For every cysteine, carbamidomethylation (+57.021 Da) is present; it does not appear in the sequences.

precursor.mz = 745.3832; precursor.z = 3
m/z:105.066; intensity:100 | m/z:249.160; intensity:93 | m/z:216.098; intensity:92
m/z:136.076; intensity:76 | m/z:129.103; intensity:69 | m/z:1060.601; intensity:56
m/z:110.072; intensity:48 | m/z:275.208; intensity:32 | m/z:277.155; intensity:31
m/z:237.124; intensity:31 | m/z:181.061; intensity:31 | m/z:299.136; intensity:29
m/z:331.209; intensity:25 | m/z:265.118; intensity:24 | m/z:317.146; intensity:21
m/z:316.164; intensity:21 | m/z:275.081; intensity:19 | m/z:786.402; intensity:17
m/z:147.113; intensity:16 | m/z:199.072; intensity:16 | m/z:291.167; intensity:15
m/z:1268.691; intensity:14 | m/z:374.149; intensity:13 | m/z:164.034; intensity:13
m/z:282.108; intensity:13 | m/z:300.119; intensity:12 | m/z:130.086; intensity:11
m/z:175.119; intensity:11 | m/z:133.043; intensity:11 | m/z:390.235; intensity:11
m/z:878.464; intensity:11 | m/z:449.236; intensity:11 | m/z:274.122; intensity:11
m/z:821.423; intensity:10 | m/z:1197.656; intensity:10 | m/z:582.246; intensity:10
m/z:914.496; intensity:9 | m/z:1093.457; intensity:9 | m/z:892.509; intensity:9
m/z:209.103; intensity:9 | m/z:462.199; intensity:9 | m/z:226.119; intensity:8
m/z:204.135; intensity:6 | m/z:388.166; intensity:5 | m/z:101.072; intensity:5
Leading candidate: SQTYICNVAHPASSTKVDKK
Assignment confidence: secure
Competing matches: none
PTMs: only the fixed ones; Molecular formula: C95H156N28O32S; Calculated monoisotopic mass: 2233.1161 Da; Mass error: +5.2 ppm; Observed mass: 2233.128 Da
Matched peaks:
m/z:105.066; intensity:100; annotation:n/a | m/z:249.160; intensity:93; annotation:internal YI-CO | m/z:216.098; intensity:92; annotation:b2
m/z:136.076; intensity:76; annotation:immonium Y | m/z:129.103; intensity:69; annotation:y1-H2O | m/z:1060.601; intensity:56; annotation:y10
m/z:110.072; intensity:48; annotation:immonium H | m/z:275.208; intensity:32; annotation:y2 | m/z:277.155; intensity:31; annotation:internal YI
m/z:237.124; intensity:31; annotation:internal TY-CO | m/z:181.061; intensity:31; annotation:n/a | m/z:299.136; intensity:29; annotation:b3-H2O
m/z:331.209; intensity:25; annotation:n/a | m/z:265.118; intensity:24; annotation:internal TY | m/z:317.146; intensity:21; annotation:b3
m/z:316.164; intensity:21; annotation:n/a | m/z:275.081; intensity:19; annotation:internal CN | m/z:786.402; intensity:17; annotation:n/a
m/z:147.113; intensity:16; annotation:y1 | m/z:199.072; intensity:16; annotation:b2-NH3 | m/z:291.167; intensity:15; annotation:n/a
m/z:1268.691; intensity:14; annotation:y12 | m/z:374.149; intensity:13; annotation:internal CNV | m/z:164.034; intensity:13; annotation:n/a
m/z:282.108; intensity:13; annotation:n/a | m/z:300.119; intensity:12; annotation:b3-NH3 | m/z:130.086; intensity:11; annotation:y1-NH3
m/z:175.119; intensity:11; annotation:n/a | m/z:133.043; intensity:11; annotation:immonium C(cam) | m/z:390.235; intensity:11; annotation:y3
m/z:878.464; intensity:11; annotation:n/a | m/z:449.236; intensity:11; annotation:n/a | m/z:274.122; intensity:11; annotation:internal IC
m/z:821.423; intensity:10; annotation:y15 2+ | m/z:1197.656; intensity:10; annotation:y11 | m/z:582.246; intensity:10; annotation:n/a
m/z:914.496; intensity:9; annotation:n/a | m/z:1093.457; intensity:9; annotation:n/a | m/z:892.509; intensity:9; annotation:y8
m/z:209.103; intensity:9; annotation:internal AH | m/z:462.199; intensity:9; annotation:b4-H2O | m/z:226.119; intensity:8; annotation:n/a
m/z:204.135; intensity:6; annotation:n/a | m/z:388.166; intensity:5; annotation:internal ICN | m/z:101.072; intensity:5; annotation:immonium Q

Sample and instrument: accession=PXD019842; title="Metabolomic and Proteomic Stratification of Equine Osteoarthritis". Sample source (organism): Equus caballus. Conditions of this sample: material: synovial fluid; extract: native (no depletion). Cleaved with trypsin. MS/MS acquired on Q Exactive.